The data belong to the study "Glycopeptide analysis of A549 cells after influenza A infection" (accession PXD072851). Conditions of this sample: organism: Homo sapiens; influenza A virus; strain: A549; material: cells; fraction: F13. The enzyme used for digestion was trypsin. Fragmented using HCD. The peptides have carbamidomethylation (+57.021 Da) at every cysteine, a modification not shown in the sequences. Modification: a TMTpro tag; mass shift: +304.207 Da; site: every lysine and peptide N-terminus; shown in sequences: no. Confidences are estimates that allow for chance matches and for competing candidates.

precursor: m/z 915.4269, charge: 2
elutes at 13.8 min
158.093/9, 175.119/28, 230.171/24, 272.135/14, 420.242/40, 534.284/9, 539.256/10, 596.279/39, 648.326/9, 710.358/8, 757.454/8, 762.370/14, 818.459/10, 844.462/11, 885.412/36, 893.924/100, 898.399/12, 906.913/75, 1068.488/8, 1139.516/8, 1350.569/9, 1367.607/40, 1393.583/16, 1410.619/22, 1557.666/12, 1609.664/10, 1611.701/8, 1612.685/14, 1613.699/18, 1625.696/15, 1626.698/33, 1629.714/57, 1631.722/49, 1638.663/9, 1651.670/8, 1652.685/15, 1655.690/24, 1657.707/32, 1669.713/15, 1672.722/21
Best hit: DNNNSNNR[+0.9840]GSYNR
ID confidence: 0.55
Competing matches: DNNNSNN[+0.9840]RGSYNR [0.25]; DNNNSN[+0.9840]NRGSYNR [0.10]
Localization is not certain.
Protein match: Heterogeneous nuclear ribonucleoprotein U-like protein 1 (HNRNPUL1, Q9BUJ2)
Location: 678-690
Organism: Homo sapiens
Fragment matches, taking the likeliest candidate:
| m/z | ion |
|---|---|
| 158.093 | y1-17 |
| 175.119 | y1 |
| 272.135 | y2-17 |
| 420.242 | b1 |
| 534.284 | b2 |
| 539.256 | y4 |
| 596.279 | y5 |
| 648.326 | b3 |
| 762.370 | b4 |
| 906.913 | p-17^2 |
| 1068.488 | y9 |
| 1393.583 | y12-17 |
| 1410.619 | y12 |